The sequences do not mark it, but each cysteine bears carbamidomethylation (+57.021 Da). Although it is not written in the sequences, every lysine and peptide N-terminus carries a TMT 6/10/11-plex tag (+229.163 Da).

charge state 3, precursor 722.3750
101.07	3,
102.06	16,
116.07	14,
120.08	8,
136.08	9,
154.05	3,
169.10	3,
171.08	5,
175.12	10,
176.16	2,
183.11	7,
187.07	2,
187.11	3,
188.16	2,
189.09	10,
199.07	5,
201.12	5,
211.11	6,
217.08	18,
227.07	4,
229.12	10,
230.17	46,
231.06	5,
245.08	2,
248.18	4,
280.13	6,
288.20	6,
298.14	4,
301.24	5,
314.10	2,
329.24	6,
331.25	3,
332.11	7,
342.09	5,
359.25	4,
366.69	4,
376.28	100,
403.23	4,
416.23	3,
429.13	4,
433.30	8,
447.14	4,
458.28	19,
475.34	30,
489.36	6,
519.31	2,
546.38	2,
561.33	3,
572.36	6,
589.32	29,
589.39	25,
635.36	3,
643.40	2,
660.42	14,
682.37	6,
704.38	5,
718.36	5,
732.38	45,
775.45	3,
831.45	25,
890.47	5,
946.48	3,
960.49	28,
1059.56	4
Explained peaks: y1 (376.28), whole tag (230.17), b4 (732.38), y2 (475.34), b3 (589.32), b6 (960.49), y3 (589.39), b5 (831.45), b2 (458.28), internal SE (217.08), Imm-E (102.06), y4 (660.42), internal SE-CO (189.09), internal VE (229.12), internal SED (332.11), internal VE-H2O (211.11), b1 (329.24), y3-NH3 (572.36), internal VE-CO (201.12), a1 (301.24), internal DD (231.06), internal SE-H2O (199.07), a4 (704.38), y6 (890.47), b7 (1059.56), internal ED-H2O (227.07), y1-NH3 (359.25), internal SEDD (447.14), y5 (775.45), internal VS (187.11), internal VS-H2O (169.10), a3 (561.33), internal ED (245.08), internal DA (187.07), y4-NH3 (643.40), internal SED-H2O (314.10)
Ranking: {"VEME[+14.0157]VEVSEDDANVK": "fairly high"}
Mods: methylation on E4
Chemical formula: C86[13C]8H155N19[15N]2O34S
Precursor mass error: +2.6 ppm
Protein match: Myosin-binding protein C, slow-type (Mybpc1, A0A571BEN1)
Organism: Mus musculus

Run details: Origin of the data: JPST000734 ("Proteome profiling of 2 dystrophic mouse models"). The sample derives from Mus musculus. Sample details: strain: C57BL/6 background; material: tibialis anterior muscle; health: mixed: healthy and Duchenne muscular dystrophy models; time: 16 weeks of age; multiplexed genotypes: wild type, mdx, mdx52 (3 mice each); fraction: IEF fraction 08. The proteins underwent trypsin digestion. How were the spectra acquired? On Q Exactive, using HCD.